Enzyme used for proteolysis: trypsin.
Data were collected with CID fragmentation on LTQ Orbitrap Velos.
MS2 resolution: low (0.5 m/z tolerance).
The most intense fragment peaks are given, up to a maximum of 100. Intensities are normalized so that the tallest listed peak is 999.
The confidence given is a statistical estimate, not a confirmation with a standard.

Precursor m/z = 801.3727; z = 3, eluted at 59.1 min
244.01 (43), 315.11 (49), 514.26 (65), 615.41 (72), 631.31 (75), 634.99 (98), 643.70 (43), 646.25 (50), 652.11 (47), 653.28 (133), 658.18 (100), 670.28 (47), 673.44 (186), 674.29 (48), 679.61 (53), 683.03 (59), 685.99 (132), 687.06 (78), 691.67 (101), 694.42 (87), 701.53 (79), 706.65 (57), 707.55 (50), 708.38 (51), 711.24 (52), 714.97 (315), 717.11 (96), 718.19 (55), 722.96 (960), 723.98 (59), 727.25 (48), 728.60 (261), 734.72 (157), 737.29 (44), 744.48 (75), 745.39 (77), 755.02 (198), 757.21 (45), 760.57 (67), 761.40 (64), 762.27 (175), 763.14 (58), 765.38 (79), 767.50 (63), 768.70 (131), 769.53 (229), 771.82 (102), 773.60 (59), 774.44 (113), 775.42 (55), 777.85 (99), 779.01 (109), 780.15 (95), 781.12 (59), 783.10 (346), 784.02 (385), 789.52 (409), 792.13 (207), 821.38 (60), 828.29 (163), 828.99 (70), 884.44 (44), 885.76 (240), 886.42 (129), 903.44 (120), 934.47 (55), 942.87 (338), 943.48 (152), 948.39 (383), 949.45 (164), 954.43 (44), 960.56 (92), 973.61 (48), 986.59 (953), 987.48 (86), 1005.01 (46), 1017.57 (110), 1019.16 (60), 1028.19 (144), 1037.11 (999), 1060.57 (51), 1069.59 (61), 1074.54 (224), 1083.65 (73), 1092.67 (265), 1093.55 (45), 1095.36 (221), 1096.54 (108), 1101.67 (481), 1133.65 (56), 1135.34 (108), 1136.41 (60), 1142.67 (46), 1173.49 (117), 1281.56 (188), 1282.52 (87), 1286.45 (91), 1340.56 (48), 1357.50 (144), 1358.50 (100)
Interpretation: AEETSNDM(ox)YGSIDLVTDKLER (confidence 99%)
Modifications: oxidation on M8
Chemical formula: C99H160N26O41S
Share of listed intensity explained: 34%
Backbone bonds with an ion: 12 of 20
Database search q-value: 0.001
Precursor neutral mass: 2401.096 Da
Residues the ladder does not order: G10-D13, T16-R21
Fragment ions: 973.61: y8, 673.44: y12²⁺, 755.02: y13²⁺, 828.29: y14²⁺, 885.76: y15²⁺, 942.87: y16²⁺, 986.59: y17²⁺, 1037.11: y18²⁺, 1101.67: y19²⁺, 777.85: y20³⁺, 714.97: b13²⁺, 771.82: b14²⁺, 821.38: b15²⁺, 744.48: y6-NH3, 1028.19: y18-H2O²⁺, 1092.67: y19-H2O²⁺, 658.18: y17³⁺ or b12²⁺